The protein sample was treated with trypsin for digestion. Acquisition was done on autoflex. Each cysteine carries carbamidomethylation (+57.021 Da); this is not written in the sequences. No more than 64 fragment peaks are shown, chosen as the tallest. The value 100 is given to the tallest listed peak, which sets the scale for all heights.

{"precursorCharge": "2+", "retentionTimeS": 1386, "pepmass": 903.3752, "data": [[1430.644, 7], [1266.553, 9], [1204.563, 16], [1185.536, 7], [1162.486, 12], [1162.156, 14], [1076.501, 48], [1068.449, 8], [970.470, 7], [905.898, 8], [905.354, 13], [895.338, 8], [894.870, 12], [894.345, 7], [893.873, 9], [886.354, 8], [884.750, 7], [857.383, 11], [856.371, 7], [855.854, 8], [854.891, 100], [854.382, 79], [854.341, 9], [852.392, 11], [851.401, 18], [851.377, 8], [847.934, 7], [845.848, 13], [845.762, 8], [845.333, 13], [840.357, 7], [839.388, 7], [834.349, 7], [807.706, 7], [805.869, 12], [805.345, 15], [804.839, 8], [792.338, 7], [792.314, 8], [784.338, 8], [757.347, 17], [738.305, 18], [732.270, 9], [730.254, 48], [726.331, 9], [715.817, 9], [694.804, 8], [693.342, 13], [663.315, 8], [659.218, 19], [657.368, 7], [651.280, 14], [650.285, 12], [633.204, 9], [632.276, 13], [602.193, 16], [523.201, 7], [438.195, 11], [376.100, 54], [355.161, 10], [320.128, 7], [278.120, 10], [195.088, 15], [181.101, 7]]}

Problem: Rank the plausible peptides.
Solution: GHT[+79.9663]PEGAPQLSGACESK
Match confidence: almost certain, 99%
Not ruled out: none found

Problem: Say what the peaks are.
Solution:
195.09,b2
278.12,b3-H3PO4
355.16,PEGA internal
376.10,b3
602.19,b5
632.28,b7-H3PO4
651.28,y6
659.22,b6
730.25,b7
738.31,y7
757.35,y15-H3PO4++
851.40,y8
854.38,precursor-H3PO4++
854.89,precursor-H3PO4++ isotope
857.38,b9-H3PO4
894.87,precursor-NH3++
970.47,b10-H3PO4
1068.45,b10
1076.50,y10
1204.56,y12
1430.64,y14

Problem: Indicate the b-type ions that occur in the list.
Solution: b2, b3, b5, b6, b7 and b10.

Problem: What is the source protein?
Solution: Protein BNIP5 (BNIP5, P0C671), residues 519 to 535.

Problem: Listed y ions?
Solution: y6, y7, y8, y10, y12 and y14.